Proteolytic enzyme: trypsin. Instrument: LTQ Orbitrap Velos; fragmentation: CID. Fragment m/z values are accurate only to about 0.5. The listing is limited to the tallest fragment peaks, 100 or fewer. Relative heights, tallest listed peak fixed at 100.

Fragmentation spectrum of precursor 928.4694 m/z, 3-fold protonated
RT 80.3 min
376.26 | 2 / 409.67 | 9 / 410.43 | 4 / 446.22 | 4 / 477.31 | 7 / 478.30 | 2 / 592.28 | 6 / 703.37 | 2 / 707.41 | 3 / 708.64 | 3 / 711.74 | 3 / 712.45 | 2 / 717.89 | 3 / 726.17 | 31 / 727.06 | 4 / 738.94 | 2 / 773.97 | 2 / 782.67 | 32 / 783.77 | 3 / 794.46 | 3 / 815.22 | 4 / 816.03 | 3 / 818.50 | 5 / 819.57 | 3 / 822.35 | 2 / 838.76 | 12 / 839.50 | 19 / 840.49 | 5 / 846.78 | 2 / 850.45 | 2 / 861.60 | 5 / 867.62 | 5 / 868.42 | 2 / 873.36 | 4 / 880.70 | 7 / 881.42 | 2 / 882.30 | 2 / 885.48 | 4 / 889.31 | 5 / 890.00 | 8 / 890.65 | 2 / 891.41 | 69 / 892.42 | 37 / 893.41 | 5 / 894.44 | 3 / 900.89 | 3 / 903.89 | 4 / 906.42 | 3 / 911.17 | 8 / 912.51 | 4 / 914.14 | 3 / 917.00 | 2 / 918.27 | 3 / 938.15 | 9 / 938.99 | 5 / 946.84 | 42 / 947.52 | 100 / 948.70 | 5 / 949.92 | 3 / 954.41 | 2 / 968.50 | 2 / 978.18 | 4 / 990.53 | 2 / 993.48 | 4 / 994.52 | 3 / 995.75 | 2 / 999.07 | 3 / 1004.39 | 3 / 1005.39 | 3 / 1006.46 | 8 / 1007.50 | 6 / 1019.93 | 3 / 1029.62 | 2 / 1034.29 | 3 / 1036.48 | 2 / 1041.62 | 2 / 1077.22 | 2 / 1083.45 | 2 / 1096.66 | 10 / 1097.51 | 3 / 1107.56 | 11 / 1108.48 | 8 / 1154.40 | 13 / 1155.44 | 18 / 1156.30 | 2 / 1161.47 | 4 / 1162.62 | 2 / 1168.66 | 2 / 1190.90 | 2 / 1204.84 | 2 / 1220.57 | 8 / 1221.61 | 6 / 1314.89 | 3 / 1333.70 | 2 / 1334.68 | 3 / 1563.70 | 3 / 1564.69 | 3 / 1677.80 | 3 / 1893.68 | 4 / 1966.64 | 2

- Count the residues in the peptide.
  20 residues in total.

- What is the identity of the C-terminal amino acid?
  K (lysine).

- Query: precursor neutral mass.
  From (m/z − 1.00728) × 3 we get 2782.386 Da.

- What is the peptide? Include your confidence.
  (tmt)-RGLFDEEMNEILTDPSDDTK(tmt) (high, 99%)

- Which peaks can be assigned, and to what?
  b(6)	947.52
y(6)	891.41
b(14)++	946.84
y(6) isotope	892.42
b(11)++	782.67
b(10)++	726.17
b(18)++	1154.40
b(12)++	838.76
y(8)	1107.56
b(17)++	1096.66
b(14)-H2O++	938.15
b(5)++	409.67
y(9)	1220.57
y(8) isotope	1108.48
y(7)	1006.46
y(2)	477.31
y(3)	592.28
y(9) isotope	1221.61
b(5)	818.50
b(6) isotope	948.70
y(6)++	446.22
b(11)	1563.70
y(5)	794.46
y(4)	707.41
b(11) isotope	1564.69
b(5) isotope	819.57
y(2) isotope	478.30
y(10)	1333.70
b(4)	703.37
y(1)	376.26